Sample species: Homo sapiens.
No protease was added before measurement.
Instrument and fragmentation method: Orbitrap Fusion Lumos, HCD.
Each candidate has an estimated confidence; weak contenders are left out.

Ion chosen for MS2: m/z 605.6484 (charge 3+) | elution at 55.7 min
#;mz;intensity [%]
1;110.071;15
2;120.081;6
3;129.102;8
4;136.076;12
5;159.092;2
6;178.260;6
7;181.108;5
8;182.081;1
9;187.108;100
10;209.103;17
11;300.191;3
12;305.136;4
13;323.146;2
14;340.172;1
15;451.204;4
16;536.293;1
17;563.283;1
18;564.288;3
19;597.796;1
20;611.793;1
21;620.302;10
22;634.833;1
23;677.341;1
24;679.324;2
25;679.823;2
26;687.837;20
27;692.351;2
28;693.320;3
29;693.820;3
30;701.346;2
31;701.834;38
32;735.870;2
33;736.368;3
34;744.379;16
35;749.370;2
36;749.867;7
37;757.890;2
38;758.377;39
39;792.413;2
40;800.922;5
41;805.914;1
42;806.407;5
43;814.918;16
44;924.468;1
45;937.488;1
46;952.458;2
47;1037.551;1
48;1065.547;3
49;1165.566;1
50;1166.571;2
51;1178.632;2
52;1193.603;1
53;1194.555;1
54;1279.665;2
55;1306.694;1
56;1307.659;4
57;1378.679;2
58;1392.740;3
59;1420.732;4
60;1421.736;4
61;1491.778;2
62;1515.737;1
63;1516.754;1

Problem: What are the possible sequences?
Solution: HANQLQNYRNYLLPA (0.99)

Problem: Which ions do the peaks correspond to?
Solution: 110.071 (immonium H); 136.076 (immonium Y); 181.108 (a2); 187.108 (y2); 209.103 (b2); 300.191 (y3); 305.136 (b3-H2O); 323.146 (b3); 451.204 (b4); 536.293 (a5); 563.283 (b9++); 564.288 (b5); 611.793 (b10-NH3++); 620.302 (b10++); 692.351 (b6); 693.320 (b11-NH3++); 693.820 (b11-NH3++ iso1); 701.834 (b11++); 749.370 (b12-H2O++); 749.867 (b12-NH3++); 758.377 (b12++); 805.914 (b13-H2O++); 806.407 (b13-NH3++); 814.918 (b13++); 1515.737 (b12)

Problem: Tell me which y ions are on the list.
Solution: y2 and y3.

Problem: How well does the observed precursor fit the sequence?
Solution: The theoretical m/z is 605.6481, which gives an error of +0.6 ppm.

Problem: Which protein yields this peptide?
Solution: TP53-binding protein 1 (TP53BP1, Q12888), residues 1836 to 1850.